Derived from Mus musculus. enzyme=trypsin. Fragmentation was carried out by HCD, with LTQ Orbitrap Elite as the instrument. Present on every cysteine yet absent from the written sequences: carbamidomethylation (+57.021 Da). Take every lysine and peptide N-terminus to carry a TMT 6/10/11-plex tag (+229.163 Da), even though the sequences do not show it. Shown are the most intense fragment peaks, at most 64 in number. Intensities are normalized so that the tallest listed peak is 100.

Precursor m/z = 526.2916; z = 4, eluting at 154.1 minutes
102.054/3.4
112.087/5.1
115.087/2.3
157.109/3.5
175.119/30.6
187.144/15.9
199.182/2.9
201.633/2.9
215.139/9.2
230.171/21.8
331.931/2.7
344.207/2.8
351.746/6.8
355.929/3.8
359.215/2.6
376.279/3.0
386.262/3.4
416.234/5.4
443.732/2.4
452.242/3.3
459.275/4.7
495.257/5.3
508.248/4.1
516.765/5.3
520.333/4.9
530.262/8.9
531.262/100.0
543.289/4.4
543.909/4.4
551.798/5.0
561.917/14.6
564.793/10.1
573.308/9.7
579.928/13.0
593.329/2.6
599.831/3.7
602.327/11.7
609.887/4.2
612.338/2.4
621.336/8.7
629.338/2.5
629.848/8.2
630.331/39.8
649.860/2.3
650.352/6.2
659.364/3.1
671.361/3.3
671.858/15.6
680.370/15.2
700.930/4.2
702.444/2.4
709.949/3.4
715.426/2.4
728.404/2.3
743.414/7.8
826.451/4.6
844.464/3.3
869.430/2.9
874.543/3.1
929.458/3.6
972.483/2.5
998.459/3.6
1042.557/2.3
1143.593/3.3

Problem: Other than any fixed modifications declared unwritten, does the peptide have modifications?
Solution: No, nothing to report.

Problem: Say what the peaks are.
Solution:
102.054,imm. E
112.087,imm. R-NH3
157.109,y1-H2O
175.119,y1
187.144,int(LT-CO)
201.633,y3(2+)
215.139,int(LT)
230.171,whole tag
344.207,y5(2+)
359.215,b1
416.234,b2
443.732,y7-NH3(2+)
452.242,y7(2+)
508.248,y8-NH3(2+)
516.765,y8(2+)
531.262,b3
564.793,y9-NH3(2+)
573.308,y9(2+)
621.336,y10-NH3(2+)
629.848,y10(2+)
630.331,b4
671.361,y11-H2O(2+)
671.858,y11-NH3(2+)
680.370,y11(2+)
728.404,y12-NH3(2+)
743.414,b5
826.451,b6-H2O
844.464,b6

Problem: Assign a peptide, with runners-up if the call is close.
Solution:
#1 EGDVLTLLESEREARR (99%)

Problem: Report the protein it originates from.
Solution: Small ribosomal subunit protein eS28 (Rps28, P62858), residues 52 to 67.